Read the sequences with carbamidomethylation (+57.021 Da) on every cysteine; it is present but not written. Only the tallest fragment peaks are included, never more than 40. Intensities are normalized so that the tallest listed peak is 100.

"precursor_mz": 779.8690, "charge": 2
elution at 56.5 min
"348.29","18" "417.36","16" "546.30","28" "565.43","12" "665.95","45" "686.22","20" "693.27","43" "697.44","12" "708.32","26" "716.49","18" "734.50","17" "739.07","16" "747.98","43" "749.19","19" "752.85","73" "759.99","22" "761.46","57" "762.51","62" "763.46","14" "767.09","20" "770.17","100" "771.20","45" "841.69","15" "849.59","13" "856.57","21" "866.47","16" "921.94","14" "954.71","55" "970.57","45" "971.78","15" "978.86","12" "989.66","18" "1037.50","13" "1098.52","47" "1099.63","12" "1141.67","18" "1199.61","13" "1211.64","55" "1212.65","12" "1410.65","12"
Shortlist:
  M(ox)TVLQNYFEQNR	99%
Theoretical neutral mass: 1557.7246 Da
Intensity explained: 30%
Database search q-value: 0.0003
Protein match: V-type proton ATPase subunit G 1 (Atp6v1g1, Q9CR51)
Protein positions: 81-92
Protein's organism: Mus musculus
Measured neutral mass: 1557.723 Da
What each peak is: 348.29 b3, 417.36 y3, 546.30 y4, 693.27 y5, 697.44 y11-H2O++, 849.59 b7-NH3, 856.57 y6, 866.47 b7, 970.57 y7, 1098.52 y8, 1099.63 y8 isotope, 1211.64 y9, 1212.65 y9 isotope

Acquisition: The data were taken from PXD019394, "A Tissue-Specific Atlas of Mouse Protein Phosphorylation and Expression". Organism: Mus musculus. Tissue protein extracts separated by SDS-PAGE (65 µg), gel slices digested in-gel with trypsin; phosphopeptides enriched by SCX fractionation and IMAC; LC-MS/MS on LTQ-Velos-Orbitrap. Recorded for this sample: run type: fraction series; material: brain; extract: whole proteome, in-gel tryptic digest; fraction: 12. The digest was prepared with trypsin. Fragmentation = CID. MS2 resolution: low (0.5 m/z tolerance).